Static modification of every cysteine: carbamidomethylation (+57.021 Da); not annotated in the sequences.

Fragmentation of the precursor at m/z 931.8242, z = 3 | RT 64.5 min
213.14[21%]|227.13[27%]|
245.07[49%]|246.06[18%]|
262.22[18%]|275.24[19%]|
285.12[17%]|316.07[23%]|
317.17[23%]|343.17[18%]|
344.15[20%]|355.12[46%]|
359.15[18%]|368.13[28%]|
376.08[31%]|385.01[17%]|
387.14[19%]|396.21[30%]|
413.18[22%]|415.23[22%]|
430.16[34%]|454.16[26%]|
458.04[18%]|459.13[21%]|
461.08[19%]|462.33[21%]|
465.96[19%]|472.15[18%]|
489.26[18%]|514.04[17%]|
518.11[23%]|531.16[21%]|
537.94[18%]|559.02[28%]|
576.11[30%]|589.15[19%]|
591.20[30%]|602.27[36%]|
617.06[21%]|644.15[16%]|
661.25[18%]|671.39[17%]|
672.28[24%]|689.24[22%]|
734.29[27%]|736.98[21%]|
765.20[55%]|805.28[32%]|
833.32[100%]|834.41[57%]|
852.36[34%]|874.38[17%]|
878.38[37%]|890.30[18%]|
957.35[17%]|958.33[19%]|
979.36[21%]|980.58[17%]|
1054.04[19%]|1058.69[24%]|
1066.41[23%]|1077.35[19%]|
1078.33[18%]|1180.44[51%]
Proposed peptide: RVSPFFVPM[+15.9949]MIPDMATGQISIALGAK [about even] / RVSPFFVPMM[+15.9949]IPDMATGQISIALGAK [about even]
Ion assignments under the best match: b7 or b14++ (833.32) | b6 (734.29) | y11 (1058.69) | y15++ (736.98) | y5 (459.13) | b9 (1077.35) | b8++ (465.96) | y3 (275.24) | b3 (343.17) | b11++ (661.25) | y10 (957.35)

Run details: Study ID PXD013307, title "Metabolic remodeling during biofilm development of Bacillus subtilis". The specimen is from Bacillus subtilis subsp. subtilis NCIB 3610 = ATCC 6051 = DSM 10. Digest: trypsin. Fragmentation was carried out by HCD. Expect fragment mass errors of up to 0.5 m/z.